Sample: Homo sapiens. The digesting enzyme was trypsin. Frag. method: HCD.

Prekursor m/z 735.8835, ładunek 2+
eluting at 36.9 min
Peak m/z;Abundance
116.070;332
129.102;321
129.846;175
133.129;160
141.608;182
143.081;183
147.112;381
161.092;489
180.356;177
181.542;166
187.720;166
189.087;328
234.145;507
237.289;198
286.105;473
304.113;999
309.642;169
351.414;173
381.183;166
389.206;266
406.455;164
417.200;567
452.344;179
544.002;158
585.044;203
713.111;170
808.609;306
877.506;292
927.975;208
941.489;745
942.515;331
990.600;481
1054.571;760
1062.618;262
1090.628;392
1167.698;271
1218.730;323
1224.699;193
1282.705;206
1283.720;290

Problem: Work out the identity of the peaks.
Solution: b3 at 304.113, y8 at 1054.571, y7 at 941.489, b4 at 417.200, y2 at 234.145, a2 at 161.092, b3-H2O at 286.105, y1 at 147.112, b2 at 189.087, y1-H2O at 129.102, a4 at 389.206, y10 at 1282.705, y3 at 381.183

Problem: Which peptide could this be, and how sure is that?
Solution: STDILYRLQM[Oxidation]SK (confidence 99%)

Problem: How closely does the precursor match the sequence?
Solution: The calculated value is m/z 735.8847, and the resulting error is -1.6 ppm.

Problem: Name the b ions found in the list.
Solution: b2, b3 and b4.

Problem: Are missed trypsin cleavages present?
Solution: 1 altogether: after R7.